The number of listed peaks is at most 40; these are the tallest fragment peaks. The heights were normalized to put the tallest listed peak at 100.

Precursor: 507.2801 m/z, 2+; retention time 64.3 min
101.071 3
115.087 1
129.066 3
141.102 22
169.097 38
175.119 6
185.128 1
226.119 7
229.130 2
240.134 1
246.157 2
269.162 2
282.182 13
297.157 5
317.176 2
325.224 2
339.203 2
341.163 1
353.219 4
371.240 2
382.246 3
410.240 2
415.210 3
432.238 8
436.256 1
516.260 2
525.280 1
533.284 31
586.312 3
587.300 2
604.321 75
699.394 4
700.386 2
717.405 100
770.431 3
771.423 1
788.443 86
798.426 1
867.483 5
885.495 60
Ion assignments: y1 +R (175.119), y2 +A (246.157), y3 +W (432.238), y4 +T (533.284), y5 +A (604.321), y6 +L (717.405), y7 +A (788.443), y8 +P (885.495), b2 +GA (129.066), b3 +P (226.119), b4 +A (297.157), b5 +L (410.240), y2-NH3 (229.130), y3-NH3 (415.210), y4-NH3 (516.260), y5-H2O (586.312), y5-NH3 (587.300), y6-H2O (699.394), y7-H2O (770.431), y7-NH3 (771.423), y8-H2O (867.483), a2 (101.071), a4 (269.162), a5 (382.246), internal AP-CO (141.102), internal AP (169.097), internal AL (185.128), internal APA (240.134), internal PAL (282.182), internal APAL (353.219)
Sequences that fit: {"GAPALATWAR": "99%"}
PTMs: none | Chemical formula: C46H72N14O12 | Precursor error: +0.2 ppm | Explained intensity: 97% | Bonds covered: 8 of 9 | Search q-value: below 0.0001

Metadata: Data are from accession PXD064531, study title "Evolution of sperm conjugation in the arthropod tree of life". The digestion used trypsin. The measurements were made on Orbitrap Fusion Lumos.